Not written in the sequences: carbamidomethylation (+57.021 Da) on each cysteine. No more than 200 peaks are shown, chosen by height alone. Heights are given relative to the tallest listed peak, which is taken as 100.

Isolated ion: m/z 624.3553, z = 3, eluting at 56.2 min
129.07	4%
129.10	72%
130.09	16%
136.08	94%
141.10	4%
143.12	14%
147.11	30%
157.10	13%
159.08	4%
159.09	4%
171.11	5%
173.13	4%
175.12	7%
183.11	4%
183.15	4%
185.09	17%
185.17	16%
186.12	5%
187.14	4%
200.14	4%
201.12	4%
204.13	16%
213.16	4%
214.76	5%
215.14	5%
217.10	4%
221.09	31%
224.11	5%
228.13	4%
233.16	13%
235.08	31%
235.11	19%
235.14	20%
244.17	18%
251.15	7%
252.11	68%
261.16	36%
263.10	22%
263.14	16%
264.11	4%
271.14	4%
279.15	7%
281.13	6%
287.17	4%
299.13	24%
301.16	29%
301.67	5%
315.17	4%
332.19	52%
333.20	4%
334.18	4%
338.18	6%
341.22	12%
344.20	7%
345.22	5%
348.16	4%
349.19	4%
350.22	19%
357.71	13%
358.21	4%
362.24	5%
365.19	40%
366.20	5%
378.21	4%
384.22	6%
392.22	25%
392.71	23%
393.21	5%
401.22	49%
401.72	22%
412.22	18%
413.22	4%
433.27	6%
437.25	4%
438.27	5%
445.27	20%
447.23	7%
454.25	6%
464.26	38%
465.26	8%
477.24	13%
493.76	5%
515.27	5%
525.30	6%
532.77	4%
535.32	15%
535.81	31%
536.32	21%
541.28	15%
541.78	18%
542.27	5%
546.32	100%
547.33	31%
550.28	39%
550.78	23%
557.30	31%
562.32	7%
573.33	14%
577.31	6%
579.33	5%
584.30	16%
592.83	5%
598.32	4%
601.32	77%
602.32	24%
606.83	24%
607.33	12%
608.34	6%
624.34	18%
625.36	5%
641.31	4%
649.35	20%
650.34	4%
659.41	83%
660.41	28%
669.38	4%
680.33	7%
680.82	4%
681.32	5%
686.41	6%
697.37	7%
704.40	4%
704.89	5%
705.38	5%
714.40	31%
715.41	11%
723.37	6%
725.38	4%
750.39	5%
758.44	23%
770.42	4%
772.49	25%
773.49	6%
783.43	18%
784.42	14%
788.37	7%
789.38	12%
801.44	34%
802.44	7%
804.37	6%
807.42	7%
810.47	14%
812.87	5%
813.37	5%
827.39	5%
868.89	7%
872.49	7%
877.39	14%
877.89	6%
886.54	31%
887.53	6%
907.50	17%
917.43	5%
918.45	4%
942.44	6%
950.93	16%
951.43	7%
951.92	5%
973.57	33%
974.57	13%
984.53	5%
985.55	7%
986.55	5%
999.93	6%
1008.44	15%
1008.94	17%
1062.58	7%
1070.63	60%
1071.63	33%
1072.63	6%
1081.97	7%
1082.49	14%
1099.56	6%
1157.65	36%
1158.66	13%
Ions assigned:
AG internal: 129.07
y1-H2O: 129.10
y1-NH3: 130.09
y1: 147.11
SP-CO internal: 157.10
IS-CO internal: 173.13
IS-H2O internal: 183.11
SP internal: 185.09
IV-CO internal: 185.17
y2-H2O: 186.12
IT-CO internal: 187.14
NL-CO internal: 200.14
IS internal: 201.12
y2: 204.13
IV internal: 213.16
IT internal: 215.14
a2: 224.11
NL internal: 228.13
b2-NH3: 235.08
HI internal: 251.15
b2: 252.11
y3: 261.16
PSN-H2O internal: 281.13
PSN internal: 299.13
b5^2: 301.16
b5^2 isotope: 301.67
y4-NH3: 315.17
y4: 332.19
y4 isotope: 333.20
HIS internal: 338.18
NLI internal: 341.22
b3-NH3: 348.16
b6-NH3^2: 349.19
HIV internal: 350.22
b6^2: 357.71
b6^2 isotope: 358.21
b3: 365.19
b3 isotope: 366.20
b7-H2O^2: 392.22
b7-NH3^2: 392.71
b7-NH3^2 isotope: 393.21
b7^2: 401.22
b7^2 isotope: 401.72
PSNL internal: 412.22
VHIS internal: 437.25
y5: 445.27
b4-NH3: 447.23
b4: 464.26
b4 isotope: 465.26
PSNLI internal: 525.30
y11^2: 535.81
y11^2 isotope: 536.32
b10-H2O^2: 541.28
b10-NH3^2: 541.78
b10-NH3^2 isotope: 542.27
y6: 546.32
y6 isotope: 547.33
b10^2: 550.28
b10^2 isotope: 550.78
a5: 573.33
y12^2: 579.33
b5-NH3: 584.30
b11-NH3^2: 598.32
b5: 601.32
b5 isotope: 602.32
b11^2: 606.83
b11^2 isotope: 607.33
y7: 659.41
y7 isotope: 660.41
a6: 686.41
b6-NH3: 697.37
y14^2: 704.40
b13-H2O^2: 704.89
b13-NH3^2: 705.38
b6: 714.40
b6 isotope: 715.41
y8: 772.49
y8 isotope: 773.49
b7-H2O: 783.43
b7-NH3: 784.42
b7: 801.44
y16^2: 810.47
y9: 886.54
y10: 973.57
y10 isotope: 974.57
y11: 1070.63
y11 isotope: 1071.63
y11 2nd isotope: 1072.63
b10: 1099.56
y12: 1157.65
y12 isotope: 1158.66
Peptide: NHIVHISPSNLITIAGGK (99%)
Mods: none; Calculated monoisotopic mass: 1870.0425 Da; Share of listed intensity explained: 69%; Bonds covered: 16 of 17; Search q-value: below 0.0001; Taxon: Nasonia vitripennis; Measured neutral mass: 1870.044 Da; Residues whose order the peaks leave open: N1-H2

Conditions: Taxon: Nasonia vitripennis. Proteolysis: trypsin. Measurements were performed with Q Exactive HF as the instrument.